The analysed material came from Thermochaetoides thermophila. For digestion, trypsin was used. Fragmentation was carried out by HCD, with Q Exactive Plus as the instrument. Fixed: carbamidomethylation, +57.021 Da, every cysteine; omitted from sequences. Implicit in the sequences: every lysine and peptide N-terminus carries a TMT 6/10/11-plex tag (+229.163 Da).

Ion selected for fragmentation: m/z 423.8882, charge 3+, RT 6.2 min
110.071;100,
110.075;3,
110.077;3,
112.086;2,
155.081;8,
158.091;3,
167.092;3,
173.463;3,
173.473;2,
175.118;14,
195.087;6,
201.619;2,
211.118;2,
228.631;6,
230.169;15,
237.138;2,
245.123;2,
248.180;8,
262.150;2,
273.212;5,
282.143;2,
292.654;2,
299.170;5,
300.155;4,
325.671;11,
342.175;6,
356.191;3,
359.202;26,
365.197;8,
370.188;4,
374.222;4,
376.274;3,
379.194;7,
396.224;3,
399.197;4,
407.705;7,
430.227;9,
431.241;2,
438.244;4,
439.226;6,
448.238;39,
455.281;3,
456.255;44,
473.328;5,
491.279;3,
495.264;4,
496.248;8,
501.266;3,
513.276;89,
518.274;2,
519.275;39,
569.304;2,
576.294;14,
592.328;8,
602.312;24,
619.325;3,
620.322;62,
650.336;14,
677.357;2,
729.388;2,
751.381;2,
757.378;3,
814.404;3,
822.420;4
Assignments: 175.118 (y1) | 262.150 (y2) | 359.202 (y3) | 456.255 (y4) | 228.631 (y4++) | 513.276 (y5) | 650.336 (y6) | 325.671 (y6++) | 751.381 (y7) | 822.420 (y8) | 448.238 (b1) | 519.275 (b2) | 620.322 (b3) | 757.378 (b4) | 379.194 (b4++) | 814.404 (b5) | 407.705 (b5++) | 158.091 (y1-NH3) | 245.123 (y2-NH3) | 342.175 (y3-NH3) | 438.244 (y4-H2O) | 439.226 (y4-NH3) | 495.264 (y5-H2O) | 496.248 (y5-NH3) | 501.266 (b2-H2O) | 602.312 (b3-H2O) | 370.188 (b4-H2O++) | 491.279 (a2) | 592.328 (a3) | 729.388 (a4) | 155.081 (int. GP) | 167.092 (int. HG-CO) | 195.087 (int. HG) | 282.143 (int. PPS) | 110.071 (immonium H) | 112.086 (immonium R-NH3) | 230.169 (cleaved tag)
Candidate sequences:
1) W(diox)ATHGPPSR, probability 90%
PTMs: dioxidation on W1
Formula: C53[13C]4H85N16[15N]O16
Theoretical neutral mass: 1268.6465 Da
Intensity explained: 84%
Backbone bonds with an ion: 8 of 8
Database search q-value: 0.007
Source protein: glutamine--fructose-6-phosphate transaminase (isomerizing) (CTHT_0003740, G0RZP9)
Position in protein: 137-145
Protein's organism: Chaetomium thermophilum
Precursor neutral mass: 1268.643 Da